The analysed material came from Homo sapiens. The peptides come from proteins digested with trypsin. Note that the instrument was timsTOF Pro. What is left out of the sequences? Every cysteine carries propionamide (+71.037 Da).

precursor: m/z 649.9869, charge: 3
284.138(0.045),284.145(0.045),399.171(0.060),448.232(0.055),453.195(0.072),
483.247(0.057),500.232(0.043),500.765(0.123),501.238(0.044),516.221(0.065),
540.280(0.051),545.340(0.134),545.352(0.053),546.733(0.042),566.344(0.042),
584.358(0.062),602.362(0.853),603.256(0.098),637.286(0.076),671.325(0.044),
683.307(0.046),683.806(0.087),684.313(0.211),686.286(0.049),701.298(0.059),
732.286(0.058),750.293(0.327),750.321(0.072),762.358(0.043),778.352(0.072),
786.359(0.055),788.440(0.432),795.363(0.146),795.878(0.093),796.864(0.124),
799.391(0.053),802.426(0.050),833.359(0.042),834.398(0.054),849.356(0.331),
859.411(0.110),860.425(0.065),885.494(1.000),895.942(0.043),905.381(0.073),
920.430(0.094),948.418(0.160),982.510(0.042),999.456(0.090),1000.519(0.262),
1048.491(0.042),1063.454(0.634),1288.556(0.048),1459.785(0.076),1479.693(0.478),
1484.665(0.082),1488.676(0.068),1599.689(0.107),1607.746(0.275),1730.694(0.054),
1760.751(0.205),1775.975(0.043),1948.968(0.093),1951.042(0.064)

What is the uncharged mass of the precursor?
M = (m/z − 1.00728) × 3 = 1946.939 Da.

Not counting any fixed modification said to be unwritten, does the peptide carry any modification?
Modified: yes (oxidation on M7).

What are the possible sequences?
ASYGHSM(ox)VVDPWGTVVAR
Est. probability: 0.99
Could also be: -

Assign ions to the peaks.
885.49 = y8, 602.36 = y6, 1063.45 = b10, 788.44 = y7, 849.36 = b8, 750.29 = b7, 1000.52 = y9, 948.42 = b9, 545.34 = y5, 500.77 = y9++, 603.26 = b6, 920.43 = a9, 999.46 = b10-CH4SO, 516.22 = b5, 584.36 = y6-H2O, 732.29 = b7-H2O, 686.29 = b7-CH4SO, 284.14 = int(PW), 982.51 = y9-H2O

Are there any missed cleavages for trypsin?
Zero.

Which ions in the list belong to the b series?
b5, b6, b7, b8, b9 and b10.

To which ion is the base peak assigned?
That peak, m/z 885.494, is y8: the last 8 residues (PWGTVVAR), charge 1+.